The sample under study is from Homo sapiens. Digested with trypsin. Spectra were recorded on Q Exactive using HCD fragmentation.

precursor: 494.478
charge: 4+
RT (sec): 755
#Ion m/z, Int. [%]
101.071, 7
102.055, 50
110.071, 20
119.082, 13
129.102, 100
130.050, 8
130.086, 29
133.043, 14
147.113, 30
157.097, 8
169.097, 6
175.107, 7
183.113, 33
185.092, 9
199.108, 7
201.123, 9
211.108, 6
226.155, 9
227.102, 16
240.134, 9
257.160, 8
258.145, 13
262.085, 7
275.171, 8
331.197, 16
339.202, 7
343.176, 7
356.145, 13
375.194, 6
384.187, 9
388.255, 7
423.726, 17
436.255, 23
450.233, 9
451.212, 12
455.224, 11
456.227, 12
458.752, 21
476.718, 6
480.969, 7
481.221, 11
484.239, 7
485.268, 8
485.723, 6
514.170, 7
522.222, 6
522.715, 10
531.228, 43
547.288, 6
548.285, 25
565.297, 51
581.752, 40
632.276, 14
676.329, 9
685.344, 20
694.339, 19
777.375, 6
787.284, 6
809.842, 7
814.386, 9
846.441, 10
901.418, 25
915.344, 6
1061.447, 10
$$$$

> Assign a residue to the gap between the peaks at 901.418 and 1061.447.
Spacing 160.029 -> cysteine (C) with carbamidomethylation, residue mass 160.031.

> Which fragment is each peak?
{"147.113": "y1 +K", "275.171": "y2 +Q", "388.255": "y3 +L", "548.285": "y4 +C[Carbamidomethyl]", "685.344": "y5 +H", "343.176": "y5++", "814.386": "y6 +E", "901.418": "y7 +S", "451.212": "y7++", "1061.447": "y8 +C[Carbamidomethyl]", "531.228": "y8++", "581.752": "y9++ +T", "632.276": "y10++ +T", "809.842": "y13++ +PEE", "129.102": "y1-H2O", "130.086": "y1-NH3", "257.160": "y2-H2O", "258.145": "y2-NH3", "522.222": "y8-H2O++", "522.715": "y8-NH3++", "211.108": "b2-H2O", "339.202": "b3-H2O", "436.255": "b4-H2O", "565.297": "b5-H2O", "694.339": "b6-H2O", "102.055": "a1", "201.123": "a2", "199.108": "internal PE-CO", "226.155": "internal KP", "227.102": "internal PE", "262.085": "internal TC[Carbamidomethyl]", "356.145": "internal PEE", "484.239": "internal KPEE", "514.170": "internal C[Carbamidomethyl]SEH", "101.071": "immonium Q", "110.071": "immonium H", "133.043": "immonium C(cam)"}

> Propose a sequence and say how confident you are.
* EVKPEETTC[Carbamidomethyl]SEHC[Carbamidomethyl]LQK	almost certain, 99%

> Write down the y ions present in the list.
y1, y2, y3, y4, y5, y6, y7, y8, y9, y10 and y13.

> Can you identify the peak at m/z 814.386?
The annotation at m/z 814.386 is y6, which stands for the last 6 residues (EHCLQK), charge 1+.

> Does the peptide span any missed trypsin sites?
None.